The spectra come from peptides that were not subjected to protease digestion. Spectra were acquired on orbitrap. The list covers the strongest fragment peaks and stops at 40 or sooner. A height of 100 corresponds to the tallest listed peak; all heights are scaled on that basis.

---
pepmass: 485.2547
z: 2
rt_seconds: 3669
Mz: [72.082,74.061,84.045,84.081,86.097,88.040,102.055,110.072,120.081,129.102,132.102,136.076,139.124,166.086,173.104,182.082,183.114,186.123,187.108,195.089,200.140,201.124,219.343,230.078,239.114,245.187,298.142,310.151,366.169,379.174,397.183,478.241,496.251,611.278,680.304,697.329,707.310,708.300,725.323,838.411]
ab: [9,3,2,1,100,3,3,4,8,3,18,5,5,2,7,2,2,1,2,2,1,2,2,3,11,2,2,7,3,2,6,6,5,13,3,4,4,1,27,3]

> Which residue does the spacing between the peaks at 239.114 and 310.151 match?
Between the peaks lies a gap of 71.037, matching alanine (A), for which the residue mass is 71.037.

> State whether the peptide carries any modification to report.
No.

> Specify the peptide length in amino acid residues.
It contains 9 residues.

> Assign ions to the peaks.
- 72.082: imm V
- 74.061: a1
- 86.097: imm L/I
- 88.040: imm D
- 110.072: imm H
- 132.102: y1
- 187.108: int(SV)
- 230.078: int(DN)
- 239.114: b2
- 245.187: y2
- 310.151: b3
- 379.174: b4-H2O
- 397.183: b4
- 478.241: b5-H2O
- 496.251: b5
- 611.278: b6
- 697.329: a7
- 707.310: b7-H2O
- 708.300: b7-NH3
- 725.323: b7
- 838.411: b8

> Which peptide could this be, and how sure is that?
THASVDNLL
Probability: 95%